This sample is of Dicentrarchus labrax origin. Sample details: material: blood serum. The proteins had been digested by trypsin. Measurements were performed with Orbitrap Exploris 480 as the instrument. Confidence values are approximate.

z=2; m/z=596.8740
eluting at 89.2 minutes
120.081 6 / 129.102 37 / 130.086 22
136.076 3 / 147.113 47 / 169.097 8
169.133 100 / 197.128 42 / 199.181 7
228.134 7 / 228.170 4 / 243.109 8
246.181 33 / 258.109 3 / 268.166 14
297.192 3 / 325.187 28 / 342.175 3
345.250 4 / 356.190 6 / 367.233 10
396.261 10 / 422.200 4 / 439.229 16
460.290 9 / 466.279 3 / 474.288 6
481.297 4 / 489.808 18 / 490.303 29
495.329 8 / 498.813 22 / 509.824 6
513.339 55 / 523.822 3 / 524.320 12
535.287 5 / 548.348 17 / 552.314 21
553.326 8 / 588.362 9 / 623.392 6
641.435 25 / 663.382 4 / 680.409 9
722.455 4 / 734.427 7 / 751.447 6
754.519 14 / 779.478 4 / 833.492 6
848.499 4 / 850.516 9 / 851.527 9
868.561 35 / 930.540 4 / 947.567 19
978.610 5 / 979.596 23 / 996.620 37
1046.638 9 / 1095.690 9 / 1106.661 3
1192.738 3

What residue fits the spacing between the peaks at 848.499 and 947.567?
Peak-to-peak difference 99.068; matches valine (V), residue mass 99.068.

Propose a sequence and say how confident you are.
PVQNLKPAVVK
Confidence: 99%

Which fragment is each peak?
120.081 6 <?> / 129.102 37 <y1-18> / 130.086 22 <y1-17>
136.076 3 <?> / 147.113 47 <y1> / 169.097 8 <int. PA>
169.133 100 <a2> / 197.128 42 <b2> / 199.181 7 <?>
228.134 7 <int. VQ> / 228.170 4 <y2-18> / 243.109 8 <int. QN>
246.181 33 <y2> / 258.109 3 <?> / 268.166 14 <int. PAV>
297.192 3 <a3> / 325.187 28 <b3> / 342.175 3 <int. VQN>
345.250 4 <y3> / 356.190 6 <int. QNL> / 367.233 10 <int. PAVV>
396.261 10 <int. KPAV> / 422.200 4 <b4-17> / 439.229 16 <b4>
460.290 9 <?> / 466.279 3 <?> / 474.288 6 <b9^2+>
481.297 4 <?> / 489.808 18 <?> / 490.303 29 <y9-17^2+>
495.329 8 <?> / 498.813 22 <y9^2+> / 509.824 6 <?>
513.339 55 <y5> / 523.822 3 <b10^2+> / 524.320 12 <a5>
535.287 5 <b5-17> / 548.348 17 <y10^2+> / 552.314 21 <b5>
553.326 8 <?> / 588.362 9 <precursor-17^2+> / 623.392 6 <?>
641.435 25 <y6> / 663.382 4 <b6-17> / 680.409 9 <b6>
722.455 4 <?> / 734.427 7 <?> / 751.447 6 <?>
754.519 14 <y7> / 779.478 4 <?> / 833.492 6 <?>
848.499 4 <b8> / 850.516 9 <?> / 851.527 9 <y8-17>
868.561 35 <y8> / 930.540 4 <b9-17> / 947.567 19 <b9>
978.610 5 <?> / 979.596 23 <y9-17> / 996.620 37 <y9>
1046.638 9 <b10> / 1095.690 9 <y10> / 1106.661 3 <?>
1192.738 3 <precursor>

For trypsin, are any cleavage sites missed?
None.